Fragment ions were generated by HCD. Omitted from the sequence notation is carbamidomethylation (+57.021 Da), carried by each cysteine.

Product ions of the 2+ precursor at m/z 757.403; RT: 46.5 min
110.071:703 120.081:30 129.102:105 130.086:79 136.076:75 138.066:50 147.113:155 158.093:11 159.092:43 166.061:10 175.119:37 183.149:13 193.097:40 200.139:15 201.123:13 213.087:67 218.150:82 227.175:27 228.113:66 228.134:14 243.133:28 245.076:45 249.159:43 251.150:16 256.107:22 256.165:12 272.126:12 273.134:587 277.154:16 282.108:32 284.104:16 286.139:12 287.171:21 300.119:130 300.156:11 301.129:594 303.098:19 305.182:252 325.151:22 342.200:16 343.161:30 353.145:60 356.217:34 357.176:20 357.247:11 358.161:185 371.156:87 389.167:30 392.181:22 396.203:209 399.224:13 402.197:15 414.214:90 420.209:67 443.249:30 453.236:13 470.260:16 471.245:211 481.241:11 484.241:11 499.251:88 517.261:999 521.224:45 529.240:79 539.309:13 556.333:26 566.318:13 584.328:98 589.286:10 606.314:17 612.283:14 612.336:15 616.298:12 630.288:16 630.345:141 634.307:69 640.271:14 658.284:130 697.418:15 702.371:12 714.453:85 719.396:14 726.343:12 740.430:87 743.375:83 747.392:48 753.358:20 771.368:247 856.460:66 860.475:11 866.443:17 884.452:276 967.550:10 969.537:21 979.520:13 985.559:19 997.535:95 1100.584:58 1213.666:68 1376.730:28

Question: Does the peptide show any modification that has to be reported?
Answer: None to report.

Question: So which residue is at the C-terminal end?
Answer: Lysine, K.

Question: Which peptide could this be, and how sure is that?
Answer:
1. HYIDELLIPDSAK: 0.99

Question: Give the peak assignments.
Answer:
110.071 → imm(H)
129.102 → y1-H2O
130.086 → y1-NH3
136.076 → imm(Y)
147.113 → y1
200.139 → y2-H2O
201.123 → y2-NH3
213.087 → int. PD
218.150 → y2
227.175 → int. LL
243.133 → int. EL
245.076 → int. DE
249.159 → int. YI-CO
273.134 → a2
277.154 → int. YI
282.108 → int. PDS-H2O
287.171 → y3-H2O
300.119 → int. PDS
301.129 → b2
305.182 → y3
356.217 → int. ELL
358.161 → int. IDE
371.156 → int. PDSA
392.181 → int. YID
396.203 → b3-H2O
402.197 → y4-H2O
414.214 → b3
420.209 → y4
471.245 → int. IDEL
499.251 → y5-H2O
517.261 → y5
521.224 → int. YIDE
529.240 → b4
612.336 → y6-H2O
630.288 → a5
630.345 → y6
640.271 → b5-H2O
658.284 → b5
743.375 → a6
753.358 → b6-H2O
771.368 → b6
856.460 → a7
866.443 → b7-H2O
884.452 → b7
967.550 → y9-H2O
969.537 → a8
979.520 → b8-H2O
985.559 → y9
997.535 → b8
1100.584 → y10
1213.666 → y11
1376.730 → y12

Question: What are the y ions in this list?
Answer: y1, y2, y3, y4, y5, y6, y9, y10, y11 and y12.

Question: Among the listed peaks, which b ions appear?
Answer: b2, b3, b4, b5, b6, b7 and b8.